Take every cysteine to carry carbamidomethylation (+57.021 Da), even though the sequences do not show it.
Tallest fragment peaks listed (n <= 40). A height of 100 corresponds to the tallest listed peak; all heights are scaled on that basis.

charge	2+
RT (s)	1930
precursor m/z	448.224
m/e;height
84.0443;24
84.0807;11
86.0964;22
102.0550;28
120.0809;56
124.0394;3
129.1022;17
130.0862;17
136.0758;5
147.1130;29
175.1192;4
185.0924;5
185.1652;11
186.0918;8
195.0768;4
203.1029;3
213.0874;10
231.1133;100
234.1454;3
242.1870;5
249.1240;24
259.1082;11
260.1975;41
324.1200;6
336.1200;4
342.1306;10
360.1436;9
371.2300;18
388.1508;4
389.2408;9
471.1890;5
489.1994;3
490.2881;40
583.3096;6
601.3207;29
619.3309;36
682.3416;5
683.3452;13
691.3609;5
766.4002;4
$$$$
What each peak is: y(1) 147.1130, y(2) 260.1975, y(3) 389.2408, y(4) 490.2881, y(5) 619.3309, y(6) 766.4002, y(1)-H2O 129.1022, y(1)-NH3 130.0862, y(2)-H2O 242.1870, y(3)-H2O 371.2300, y(5)-H2O 601.3207, b(2)-H2O 259.1082, b(3)-H2O 388.1508, b(4)-H2O 489.1994, a(1) 102.0550, a(2) 249.1240, internal ETE-H2O 342.1306, internal ETE 360.1436, immonium E-H2O 84.0443, immonium K-NH3 84.0807, immonium L/I 86.0964, immonium F 120.0809
Peptide call: EFETELK 99%
Modifications: none
Chemical formula: C40H62N8O15
Explained intensity: 69%
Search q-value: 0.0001

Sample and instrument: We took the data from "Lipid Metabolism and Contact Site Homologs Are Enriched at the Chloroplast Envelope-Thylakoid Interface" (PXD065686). The sample analysed here came from Lathyrus oleraceus. Protein digestion was performed with trypsin. What were the spectra measured on? Orbitrap Eclipse.